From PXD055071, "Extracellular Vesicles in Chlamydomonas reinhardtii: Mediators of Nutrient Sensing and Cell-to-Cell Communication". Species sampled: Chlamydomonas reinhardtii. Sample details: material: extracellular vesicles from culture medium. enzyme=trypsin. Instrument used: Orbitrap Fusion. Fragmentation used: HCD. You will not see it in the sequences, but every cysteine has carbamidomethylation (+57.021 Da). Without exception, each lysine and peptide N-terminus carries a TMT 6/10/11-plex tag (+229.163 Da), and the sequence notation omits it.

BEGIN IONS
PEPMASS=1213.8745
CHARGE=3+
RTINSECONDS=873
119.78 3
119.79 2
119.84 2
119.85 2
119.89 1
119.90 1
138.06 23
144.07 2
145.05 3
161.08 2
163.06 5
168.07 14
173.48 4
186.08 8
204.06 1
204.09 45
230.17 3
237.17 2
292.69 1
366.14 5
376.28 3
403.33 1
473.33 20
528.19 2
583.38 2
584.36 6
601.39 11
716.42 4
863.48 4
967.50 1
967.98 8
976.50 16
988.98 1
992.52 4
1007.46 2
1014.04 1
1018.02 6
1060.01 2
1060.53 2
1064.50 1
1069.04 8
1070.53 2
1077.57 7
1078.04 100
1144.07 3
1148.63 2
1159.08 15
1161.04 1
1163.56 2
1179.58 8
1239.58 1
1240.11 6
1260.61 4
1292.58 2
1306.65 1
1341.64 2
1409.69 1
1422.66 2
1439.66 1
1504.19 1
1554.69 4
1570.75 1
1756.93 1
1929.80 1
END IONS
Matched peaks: y1 = 376.28, y2 = 473.33, y2(2+) = 237.17, y3 = 601.39, y4 = 716.42, y5 = 863.48, y6 = 992.52, y8 = 1148.63, y10 = 1409.69, y3-17 = 584.36, y3-17(2+) = 292.69, HexNAc fragment = 138.06, HexNAc fragment = 144.07, HexNAc-2H2O = 168.07, HexNAc-H2O = 186.08, HexNAc = 204.09, HexHexNAc = 366.14, Hex2HexNAc = 528.19, Y0(2+) = 976.50, Y1(2+) = 1078.04, Y2(2+) = 1179.58, Y3(2+) = 1260.61, Y4(2+) = 1341.64, Y5(2+) = 1422.66, tag ion = 230.17
Leading candidate: AQNCTGVEFDQPK plus an N-glycan near 1687 Da; its composition is open, taking the precursor as the M+1 isotope peak - highly likely, 90%